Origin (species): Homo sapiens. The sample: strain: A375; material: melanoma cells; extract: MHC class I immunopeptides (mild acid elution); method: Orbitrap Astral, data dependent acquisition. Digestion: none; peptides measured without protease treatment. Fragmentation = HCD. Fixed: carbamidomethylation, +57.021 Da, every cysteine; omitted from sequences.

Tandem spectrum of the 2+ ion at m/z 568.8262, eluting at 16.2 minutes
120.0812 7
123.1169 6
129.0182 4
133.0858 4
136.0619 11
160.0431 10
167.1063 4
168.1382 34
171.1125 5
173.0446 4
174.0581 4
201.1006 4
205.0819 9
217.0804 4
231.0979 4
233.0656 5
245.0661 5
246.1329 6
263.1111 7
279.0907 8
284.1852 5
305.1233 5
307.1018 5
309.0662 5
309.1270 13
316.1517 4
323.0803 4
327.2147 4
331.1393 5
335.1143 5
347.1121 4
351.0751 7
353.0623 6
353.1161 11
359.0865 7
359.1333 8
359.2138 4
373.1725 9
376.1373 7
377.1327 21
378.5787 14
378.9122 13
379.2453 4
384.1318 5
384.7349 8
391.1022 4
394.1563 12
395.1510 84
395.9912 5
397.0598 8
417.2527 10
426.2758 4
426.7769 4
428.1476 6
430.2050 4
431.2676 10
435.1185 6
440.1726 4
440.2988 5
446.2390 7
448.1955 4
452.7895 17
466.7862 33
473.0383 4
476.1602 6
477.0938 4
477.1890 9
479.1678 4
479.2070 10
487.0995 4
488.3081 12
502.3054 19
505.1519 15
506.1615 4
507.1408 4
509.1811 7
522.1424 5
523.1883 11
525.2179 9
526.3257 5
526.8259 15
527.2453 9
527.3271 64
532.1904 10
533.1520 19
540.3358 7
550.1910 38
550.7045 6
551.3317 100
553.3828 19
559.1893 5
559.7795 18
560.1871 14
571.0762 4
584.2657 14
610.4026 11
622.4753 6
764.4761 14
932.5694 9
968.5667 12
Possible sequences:
1) VARLLGPGPAAD, secure, 99%
Modified residues: none
Chemical formula: C50H85N15O15
Precursor error: +2.5 ppm
Bond coverage: 9 of 11
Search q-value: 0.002
Observed mass: 1135.638 Da
Order not shown by the fragments: V1-A2, P7-G8
Peak labels: 466.7862 = b10++, 553.3828 = b5, 502.3054 = b11++, 584.2657 = y7, 764.4761 = b8, 610.4026 = b6, 431.2676 = b9++, 373.1725 = y4, 527.2453 = y6, 932.5694 = b10, 205.0819 = y2, 171.1125 = b2, 440.2988 = b4, 327.2147 = b3